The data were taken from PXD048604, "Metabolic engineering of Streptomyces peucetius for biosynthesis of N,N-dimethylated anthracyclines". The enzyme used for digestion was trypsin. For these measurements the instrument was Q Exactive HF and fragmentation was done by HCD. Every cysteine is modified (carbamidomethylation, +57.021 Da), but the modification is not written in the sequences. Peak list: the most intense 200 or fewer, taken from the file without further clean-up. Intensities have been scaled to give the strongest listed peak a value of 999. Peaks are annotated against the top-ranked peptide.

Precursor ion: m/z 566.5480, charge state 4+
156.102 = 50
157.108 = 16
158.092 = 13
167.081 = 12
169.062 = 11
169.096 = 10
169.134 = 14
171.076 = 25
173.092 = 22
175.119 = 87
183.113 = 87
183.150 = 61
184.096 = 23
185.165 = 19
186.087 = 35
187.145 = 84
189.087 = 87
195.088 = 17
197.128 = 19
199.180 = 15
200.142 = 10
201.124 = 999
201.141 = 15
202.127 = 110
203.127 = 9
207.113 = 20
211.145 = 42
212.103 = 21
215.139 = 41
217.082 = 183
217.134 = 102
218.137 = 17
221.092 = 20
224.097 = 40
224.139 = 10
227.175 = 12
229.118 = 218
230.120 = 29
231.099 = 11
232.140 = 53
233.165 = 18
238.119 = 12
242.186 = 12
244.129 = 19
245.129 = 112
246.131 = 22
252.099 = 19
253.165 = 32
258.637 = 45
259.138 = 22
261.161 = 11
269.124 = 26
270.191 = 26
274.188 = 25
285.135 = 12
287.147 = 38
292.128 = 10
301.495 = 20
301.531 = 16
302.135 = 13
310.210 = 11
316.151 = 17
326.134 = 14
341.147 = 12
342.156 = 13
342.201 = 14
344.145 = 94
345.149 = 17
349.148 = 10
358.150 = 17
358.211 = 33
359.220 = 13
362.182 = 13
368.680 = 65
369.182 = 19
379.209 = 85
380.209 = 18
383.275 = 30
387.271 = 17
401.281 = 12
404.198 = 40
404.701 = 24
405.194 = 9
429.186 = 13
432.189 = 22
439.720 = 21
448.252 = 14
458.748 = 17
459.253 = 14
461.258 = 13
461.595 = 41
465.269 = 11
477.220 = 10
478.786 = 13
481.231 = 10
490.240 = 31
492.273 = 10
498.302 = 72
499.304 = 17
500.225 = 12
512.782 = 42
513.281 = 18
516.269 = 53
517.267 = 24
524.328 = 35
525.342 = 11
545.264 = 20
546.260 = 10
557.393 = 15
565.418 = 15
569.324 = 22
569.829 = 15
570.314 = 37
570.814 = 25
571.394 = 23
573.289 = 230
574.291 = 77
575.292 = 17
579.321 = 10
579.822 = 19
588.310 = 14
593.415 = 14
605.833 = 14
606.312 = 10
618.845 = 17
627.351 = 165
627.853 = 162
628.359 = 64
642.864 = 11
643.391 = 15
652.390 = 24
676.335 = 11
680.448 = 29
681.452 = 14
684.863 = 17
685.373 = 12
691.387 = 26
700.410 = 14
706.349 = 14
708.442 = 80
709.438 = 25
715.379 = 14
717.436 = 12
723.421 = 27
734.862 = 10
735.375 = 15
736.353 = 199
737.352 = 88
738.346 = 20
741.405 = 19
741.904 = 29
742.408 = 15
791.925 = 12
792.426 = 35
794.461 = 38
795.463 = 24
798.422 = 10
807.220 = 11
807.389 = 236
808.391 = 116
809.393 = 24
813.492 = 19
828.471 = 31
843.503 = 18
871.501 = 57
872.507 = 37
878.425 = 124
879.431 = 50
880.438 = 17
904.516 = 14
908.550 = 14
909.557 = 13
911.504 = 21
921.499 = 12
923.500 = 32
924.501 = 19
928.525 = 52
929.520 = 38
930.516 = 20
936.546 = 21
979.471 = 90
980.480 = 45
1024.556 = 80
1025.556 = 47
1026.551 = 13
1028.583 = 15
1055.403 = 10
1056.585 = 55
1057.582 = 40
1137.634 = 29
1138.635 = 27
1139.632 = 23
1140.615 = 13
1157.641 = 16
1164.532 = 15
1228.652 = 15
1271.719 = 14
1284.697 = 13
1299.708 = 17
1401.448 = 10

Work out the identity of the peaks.
y1 +R 175.119; y2 +G 232.140; y3 +F 379.209; y4 +H 516.269; y4^2 258.637; y5 +G 573.289; y5^2 287.147; y6 +Y 736.353; y6^2 368.680; y7 +A 807.389; y7^2 404.198; y8 +A 878.425; y8^2 439.720; y9 +T 979.471; y9^2 490.240; b2 +DL 229.118; b3 +D 344.145; b5 +LL 570.314; b8 +RPI 936.546; b11 +YGQ 1284.697; y1-18 157.108; y1-17 158.092; y3-17 362.182; y9-18^2 481.231; y10-18^2 545.264; b3-18 326.134; b12-17^2 684.863; a2 201.124; a3 316.151; a8 908.550; internal TA 173.092; internal PI-28 183.150; internal GQ 186.087; internal GH 195.088; internal LL-28 199.180; internal PI 211.145; internal YG 221.092; internal LL 227.175; internal TAA 244.129; internal LR 270.191; internal HF 285.135; internal AYG 292.128; internal GHF 342.156; internal LDL 342.201; internal YGQ 349.148; internal YGH 358.150; internal LLR 383.275; internal AYGH 429.186; internal DLLR 498.302; a2 iso1 202.127; b2 iso1 230.120; y4^2 iso1 259.138; b3 iso1 345.149; y6^2 iso1 369.182; y3 iso1 380.209; y7^2 iso1 404.701; internal DLLR iso1 499.304; y4 iso1 517.267; y5 iso1 574.291; y5 iso2 575.292; y6 iso1 737.352; y7 iso1 808.391; y7 iso2 809.393; y8 iso1 879.431; y8 iso2 880.438; a8 iso1 909.557; y9 iso1 980.480

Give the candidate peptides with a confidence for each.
{"DLDLLRPIYGQTAAYGHFGR": 0.99}
Likely co-fragmented peptide: SEVPFITEAAQHLVR [z=3] - b2 217.082; y2 274.188; y3 387.271; y4 524.328; y5 652.390; y6 723.421; y7 794.461; y8 923.500; y9 1024.556; y10 1137.634